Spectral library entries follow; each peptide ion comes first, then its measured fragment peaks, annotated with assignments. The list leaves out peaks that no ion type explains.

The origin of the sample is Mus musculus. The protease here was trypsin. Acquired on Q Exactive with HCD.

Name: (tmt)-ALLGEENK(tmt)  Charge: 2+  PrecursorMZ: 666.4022
102.056 : 4 [Imm-E]
230.171 : 100 [cleaved tag]
273.213 : 21 [a1]
301.208 : 45 [b1]
376.276 : 24 [y1]
386.297 : 11 [a2]
414.292 : 38 [b2]
473.294 : 3 [y2-NH3]
490.320 : 12 [y2]
499.382 : 3 [a3]
527.377 : 16 [b3]
584.397 : 5 [b4]
619.362 : 10 [y3]
685.444 : 3 [a5]
713.441 : 9 [b5]
805.426 : 17 [y5]
842.481 : 6 [b6]
918.510 : 10 [y6]
1031.595 : 6 [y7]
ID confidence: very strong, 99%

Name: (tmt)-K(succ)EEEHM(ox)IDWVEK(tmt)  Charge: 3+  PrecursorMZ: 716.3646
102.056 : 6 [Imm-E]
110.072 : 100 [Imm-H]
159.092 : 6 [Imm-W]
230.171 : 63 [cleaved tag]
249.099 : 8 [int(EH-H2O)]
267.109 : 7 [int(EH)]
376.276 : 66 [y1]
458.282 : 23 [b1]
482.734 : 12 [b5-H2O++]
487.308 : 9 [y2-H2O]
491.739 : 65 [b5++]
505.319 : 51 [y2]
559.332 : 7 [a2]
565.257 : 11 [b6++]
587.325 : 22 [b2]
604.388 : 38 [y3]
679.314 : 7 [b8++]
688.374 : 11 [a3]
790.467 : 33 [y4]
817.416 : 19 [a4]
845.411 : 77 [b4]
905.496 : 19 [y5]
982.472 : 5 [b5]
1018.583 : 9 [y6]
ID confidence: strong, 90%